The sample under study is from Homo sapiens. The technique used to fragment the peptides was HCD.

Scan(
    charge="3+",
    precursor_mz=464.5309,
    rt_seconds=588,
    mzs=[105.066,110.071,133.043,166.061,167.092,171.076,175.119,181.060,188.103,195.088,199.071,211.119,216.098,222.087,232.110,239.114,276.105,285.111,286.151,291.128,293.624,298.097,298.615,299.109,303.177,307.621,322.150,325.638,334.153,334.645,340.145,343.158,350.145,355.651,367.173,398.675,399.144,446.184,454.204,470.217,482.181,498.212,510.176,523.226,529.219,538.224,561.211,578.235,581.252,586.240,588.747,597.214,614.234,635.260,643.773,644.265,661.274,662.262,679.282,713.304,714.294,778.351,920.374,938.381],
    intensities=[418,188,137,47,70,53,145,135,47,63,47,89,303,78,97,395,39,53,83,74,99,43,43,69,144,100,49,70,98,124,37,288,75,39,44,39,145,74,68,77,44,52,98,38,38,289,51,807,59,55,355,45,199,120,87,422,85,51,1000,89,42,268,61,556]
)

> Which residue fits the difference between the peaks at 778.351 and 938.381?
The distance between the peaks is 160.030, which fits the residue mass of cysteine (C) with carbamidomethylation, 160.031.

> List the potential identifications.
#1 SQTHC[+57.0215]VTDC[+57.0215]QR, probability 99%

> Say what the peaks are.
679.282 y5, 578.235 y4, 938.381 y7, 644.265 y10-NH3++, 239.114 int. TH, 588.747 y9++, 216.098 b2, 538.224 y8++, 778.351 y6, 614.234 b5, 110.071 Imm-H, 175.119 y1, 399.144 int. THC[+57.0215], 303.177 y2, 133.043 Imm-C(cam), 307.621 b5++, 232.110 y3++, 211.119 int. TH-CO, 713.304 b6, 643.773 y10-H2O++, 661.274 y5-H2O, 286.151 y2-NH3, 446.184 y3-NH3, 299.109 b5-NH3++, 454.204 b4, 920.374 y7-H2O, 586.240 a5, 498.212 int. THC[+57.0215]V, 561.211 y4-NH3, 662.262 y5-NH3, 188.103 a2, 199.071 b2-NH3, 597.214 b5-NH3, 367.173 int. QTH, 298.615 b5-H2O++, 298.097 int. HC[+57.0215], 398.675 b7-H2O++, 529.219 y8-H2O++, 340.145 y5++